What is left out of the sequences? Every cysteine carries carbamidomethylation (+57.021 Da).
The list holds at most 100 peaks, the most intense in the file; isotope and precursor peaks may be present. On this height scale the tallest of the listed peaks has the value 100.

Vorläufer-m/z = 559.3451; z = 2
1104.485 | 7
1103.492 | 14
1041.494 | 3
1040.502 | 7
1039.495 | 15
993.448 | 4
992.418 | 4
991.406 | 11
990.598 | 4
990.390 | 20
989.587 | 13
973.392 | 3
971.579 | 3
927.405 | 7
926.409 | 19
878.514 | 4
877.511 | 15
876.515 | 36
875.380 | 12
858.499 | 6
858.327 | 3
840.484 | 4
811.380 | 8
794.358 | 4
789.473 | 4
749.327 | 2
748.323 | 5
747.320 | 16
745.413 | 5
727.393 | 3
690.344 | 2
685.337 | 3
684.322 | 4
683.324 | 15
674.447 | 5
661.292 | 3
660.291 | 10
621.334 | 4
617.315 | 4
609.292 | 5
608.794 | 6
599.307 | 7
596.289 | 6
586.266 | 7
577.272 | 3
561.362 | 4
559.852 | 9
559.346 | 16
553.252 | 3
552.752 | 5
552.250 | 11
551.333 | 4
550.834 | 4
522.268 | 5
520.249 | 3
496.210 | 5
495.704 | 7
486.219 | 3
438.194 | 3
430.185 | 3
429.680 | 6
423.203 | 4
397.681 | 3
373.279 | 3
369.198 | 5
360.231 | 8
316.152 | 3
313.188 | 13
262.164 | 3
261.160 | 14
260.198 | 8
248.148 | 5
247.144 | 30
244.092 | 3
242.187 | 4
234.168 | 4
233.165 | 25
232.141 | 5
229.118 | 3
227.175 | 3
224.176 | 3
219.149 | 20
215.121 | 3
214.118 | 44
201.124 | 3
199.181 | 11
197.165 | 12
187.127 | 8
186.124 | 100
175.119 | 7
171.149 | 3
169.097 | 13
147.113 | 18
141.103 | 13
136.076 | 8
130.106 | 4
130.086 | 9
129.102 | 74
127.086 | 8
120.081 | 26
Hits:
1. KISDISTILK	almost certain
PTMs: none
Chemical formula: C50H92N12O16
Share of listed intensity explained: 27%
Order not fixed by the main ion series: S6-T7
Interpreted peaks: [(147.113, "y1"), (260.198, "y2"), (373.279, "y3"), (561.362, "y5"), (674.447, "y6"), (789.473, "y7"), (876.515, "y8"), (989.587, "y9"), (242.187, "b2"), (745.413, "b7"), (858.499, "b8"), (971.579, "b9"), (129.102, "y1-H2O"), (130.086, "y1-NH3"), (224.176, "b2-H2O"), (727.393, "b7-H2O"), (840.484, "b8-H2O"), (550.834, "prec-NH3²⁺"), (559.346, "prec²⁺"), (130.106, "y1-H2O iso1"), (551.333, "prec-NH3²⁺ iso1"), (559.852, "prec²⁺ iso1"), (877.511, "y8 iso1"), (878.514, "y8 iso2"), (990.598, "y9 iso1")]
Apparently also in the isolation window: NVVFIIDQSGSM[+15.9949]HGR (3+, m/z 559.28): y1 175.119, b2 214.118, y2 232.141, b3 313.188, y3 369.198, y6 660.291, y7 747.320, y8 875.380, y10 1103.492

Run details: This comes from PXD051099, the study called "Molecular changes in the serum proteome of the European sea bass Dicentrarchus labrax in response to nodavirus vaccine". The sample was prepared from Dicentrarchus labrax. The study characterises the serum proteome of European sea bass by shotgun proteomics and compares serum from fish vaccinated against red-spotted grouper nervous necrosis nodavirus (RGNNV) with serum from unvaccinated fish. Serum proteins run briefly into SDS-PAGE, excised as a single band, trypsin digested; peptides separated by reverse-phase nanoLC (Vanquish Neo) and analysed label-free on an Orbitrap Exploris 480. Recorded for this sample: material: blood serum. Proteins were cut into peptides with trypsin. Acquisition instrument: Orbitrap Exploris 480.